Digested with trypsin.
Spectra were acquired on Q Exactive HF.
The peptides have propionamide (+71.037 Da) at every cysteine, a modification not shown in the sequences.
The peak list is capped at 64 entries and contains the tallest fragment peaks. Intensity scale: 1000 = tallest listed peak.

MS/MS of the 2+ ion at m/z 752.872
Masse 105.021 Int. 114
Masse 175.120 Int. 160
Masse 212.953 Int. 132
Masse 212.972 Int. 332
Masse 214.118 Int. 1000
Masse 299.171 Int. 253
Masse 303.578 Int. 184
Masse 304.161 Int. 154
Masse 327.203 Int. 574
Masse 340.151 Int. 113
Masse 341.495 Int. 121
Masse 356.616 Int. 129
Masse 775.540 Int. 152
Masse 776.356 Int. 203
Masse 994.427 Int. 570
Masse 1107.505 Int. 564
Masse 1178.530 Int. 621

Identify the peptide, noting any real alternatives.
VNLAIW[Dioxidation]DTAGQER
Match confidence: very likely, 90%

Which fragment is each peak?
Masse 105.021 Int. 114 ?
Masse 175.120 Int. 160 y1
Masse 212.953 Int. 132 ?
Masse 212.972 Int. 332 ?
Masse 214.118 Int. 1000 b2
Masse 299.171 Int. 253 internal-NLA
Masse 303.578 Int. 184 ?
Masse 304.161 Int. 154 y2
Masse 327.203 Int. 574 b3
Masse 340.151 Int. 113 ?
Masse 341.495 Int. 121 ?
Masse 356.616 Int. 129 ?
Masse 775.540 Int. 152 ?
Masse 776.356 Int. 203 y7
Masse 994.427 Int. 570 y8
Masse 1107.505 Int. 564 y9
Masse 1178.530 Int. 621 y10

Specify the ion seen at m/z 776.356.
The peak at m/z 776.356 belongs to y7, i.e. the last 7 residues (DTAGQER), charge 1+.

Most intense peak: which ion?
The annotation at m/z 214.118 is b2, which stands for the first 2 residues (VN), charge 1+.

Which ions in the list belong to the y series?
y1, y2, y7, y8, y9 and y10.

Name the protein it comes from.
Ras-related protein Rab-21 (RAB21, Q17R06), residues 65 to 77.